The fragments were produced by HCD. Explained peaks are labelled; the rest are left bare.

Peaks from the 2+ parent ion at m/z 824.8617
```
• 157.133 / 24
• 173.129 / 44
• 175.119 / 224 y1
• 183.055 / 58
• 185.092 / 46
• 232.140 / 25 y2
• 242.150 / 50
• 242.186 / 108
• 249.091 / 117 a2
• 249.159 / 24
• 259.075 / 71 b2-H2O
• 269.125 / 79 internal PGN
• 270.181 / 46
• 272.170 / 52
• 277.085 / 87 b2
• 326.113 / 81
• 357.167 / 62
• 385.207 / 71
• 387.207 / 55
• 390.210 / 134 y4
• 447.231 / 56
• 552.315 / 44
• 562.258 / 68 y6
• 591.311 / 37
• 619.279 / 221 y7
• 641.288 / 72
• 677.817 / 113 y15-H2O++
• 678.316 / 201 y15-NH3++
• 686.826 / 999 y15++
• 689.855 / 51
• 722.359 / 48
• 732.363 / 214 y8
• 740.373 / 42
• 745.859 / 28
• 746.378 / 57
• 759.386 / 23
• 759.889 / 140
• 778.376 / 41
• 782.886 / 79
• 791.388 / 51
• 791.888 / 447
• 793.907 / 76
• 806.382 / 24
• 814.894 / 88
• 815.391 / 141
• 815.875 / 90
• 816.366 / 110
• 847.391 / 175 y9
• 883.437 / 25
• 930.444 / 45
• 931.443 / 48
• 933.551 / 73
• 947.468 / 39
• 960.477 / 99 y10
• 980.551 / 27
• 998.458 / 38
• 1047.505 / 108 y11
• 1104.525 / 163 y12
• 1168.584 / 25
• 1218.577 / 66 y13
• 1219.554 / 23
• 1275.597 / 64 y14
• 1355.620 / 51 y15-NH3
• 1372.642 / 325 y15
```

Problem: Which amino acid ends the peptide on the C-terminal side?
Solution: The residue is arginine (R).

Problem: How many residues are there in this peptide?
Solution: 17 amino acid residues.

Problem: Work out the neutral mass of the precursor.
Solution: 1647.709 Da = 2 × (m/z − 1.00728).

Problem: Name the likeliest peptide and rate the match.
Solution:
1. M[+15.9949]EPGNGSLDLGGDSAGR: firm

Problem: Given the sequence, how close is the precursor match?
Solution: Against the calculated m/z of 824.8652, the error is -4.3 ppm.

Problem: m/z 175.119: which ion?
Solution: The peak at m/z 175.119 is assigned to y1, which represents the last residue (R), charge 1+.

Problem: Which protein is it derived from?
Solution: Heterogeneous nuclear ribonucleoprotein U (HNRNPU, Q00839), residues 53 to 69.